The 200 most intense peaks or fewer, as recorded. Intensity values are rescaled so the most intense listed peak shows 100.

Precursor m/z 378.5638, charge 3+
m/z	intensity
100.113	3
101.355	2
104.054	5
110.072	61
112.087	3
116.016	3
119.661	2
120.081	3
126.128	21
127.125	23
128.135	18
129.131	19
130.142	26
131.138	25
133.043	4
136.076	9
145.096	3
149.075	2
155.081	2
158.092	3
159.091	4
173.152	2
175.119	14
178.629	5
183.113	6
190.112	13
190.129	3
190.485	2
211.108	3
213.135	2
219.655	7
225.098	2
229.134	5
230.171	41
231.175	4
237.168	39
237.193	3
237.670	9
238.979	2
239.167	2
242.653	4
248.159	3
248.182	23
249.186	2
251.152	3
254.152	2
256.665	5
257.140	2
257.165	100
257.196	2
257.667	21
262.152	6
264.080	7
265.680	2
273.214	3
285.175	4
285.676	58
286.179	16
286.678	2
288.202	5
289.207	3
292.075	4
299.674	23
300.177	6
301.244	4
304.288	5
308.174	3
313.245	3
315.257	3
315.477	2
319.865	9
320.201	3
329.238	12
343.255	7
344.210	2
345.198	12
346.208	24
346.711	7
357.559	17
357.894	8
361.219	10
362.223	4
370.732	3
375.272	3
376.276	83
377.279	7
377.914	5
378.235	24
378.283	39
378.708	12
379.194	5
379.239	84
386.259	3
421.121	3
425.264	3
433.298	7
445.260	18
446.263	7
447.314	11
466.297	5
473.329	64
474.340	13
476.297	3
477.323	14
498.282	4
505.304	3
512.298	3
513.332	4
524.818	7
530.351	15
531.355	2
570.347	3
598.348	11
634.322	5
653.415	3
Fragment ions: 257.165 = y3-NH3²⁺; 376.276 = y1; 473.329 = y2; 230.171 = cleaved tag; 237.168 = y2²⁺; 130.142 = tag reporter; 131.138 = tag reporter; 127.125 = tag reporter; 126.128 = tag reporter; 257.667 = y3-NH3²⁺ isotope; 129.131 = tag reporter; 128.135 = tag reporter; 530.351 = y3; 329.238 = b1; 237.670 = y2²⁺ isotope; 377.279 = y1 isotope; 104.054 = imm. M; 231.175 = cleaved tag isotope; 301.244 = a1; 531.355 = y3 isotope; 265.680 = y3²⁺
Candidate: [TMT6plex]-VMGSGPK[TMT6plex] [likely]

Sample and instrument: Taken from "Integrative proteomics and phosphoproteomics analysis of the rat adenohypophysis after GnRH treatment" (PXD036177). The origin of the sample is Rattus norvegicus. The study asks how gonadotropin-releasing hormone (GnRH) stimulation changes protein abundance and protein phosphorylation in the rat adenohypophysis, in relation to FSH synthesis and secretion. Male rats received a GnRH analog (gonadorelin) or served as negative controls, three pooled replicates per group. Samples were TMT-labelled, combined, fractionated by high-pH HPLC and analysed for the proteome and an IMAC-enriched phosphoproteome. Recorded for this sample: material: adenohypophysis; multiplexed conditions: negative control and GnRH (gonadorelin) treated. The proteins underwent trypsin digestion. Acquisition details: instrument Q Exactive HF, fragmentation HCD.